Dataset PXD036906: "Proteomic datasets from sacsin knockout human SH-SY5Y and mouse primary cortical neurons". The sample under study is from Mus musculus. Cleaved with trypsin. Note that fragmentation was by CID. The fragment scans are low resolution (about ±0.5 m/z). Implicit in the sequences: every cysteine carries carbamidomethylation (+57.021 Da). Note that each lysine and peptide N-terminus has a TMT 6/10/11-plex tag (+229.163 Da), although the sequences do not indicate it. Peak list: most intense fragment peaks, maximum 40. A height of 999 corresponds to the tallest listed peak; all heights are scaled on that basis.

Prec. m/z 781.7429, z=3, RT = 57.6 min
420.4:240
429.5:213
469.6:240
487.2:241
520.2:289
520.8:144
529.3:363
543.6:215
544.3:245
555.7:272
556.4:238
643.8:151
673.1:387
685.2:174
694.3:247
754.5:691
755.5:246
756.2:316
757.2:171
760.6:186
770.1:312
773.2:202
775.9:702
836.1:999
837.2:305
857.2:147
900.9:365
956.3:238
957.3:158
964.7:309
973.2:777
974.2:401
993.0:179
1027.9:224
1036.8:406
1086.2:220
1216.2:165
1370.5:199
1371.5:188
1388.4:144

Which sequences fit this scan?
SLSPAATVTAELHYEQGSPR, probability 0.99

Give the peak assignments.
y7+ or b14++: 836.1
y8+: 973.2
precursor-H2O+++: 775.9
b13++: 754.5
b18++: 1036.8
y8+ isotope: 974.2
y6+: 673.1
b15++: 900.9
b6+: 756.2
b16++: 964.7
b10-H2O++: 555.7
y12++: 694.3
y8++: 487.2
b8+: 956.3
b18-NH3++ or b18-H2O++: 1027.9
y9+: 1086.2
y9++: 543.6
y11+++ or b7++: 429.5
b12+: 1370.5
b12+ isotope: 1371.5
b17++: 993.0
b5+: 685.2
b6+ isotope: 757.2
y11++: 643.8
b7+: 857.2

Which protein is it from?
Phospholipid transfer protein C2CD2L (C2cd2l, Q80X80), residues 394 to 413.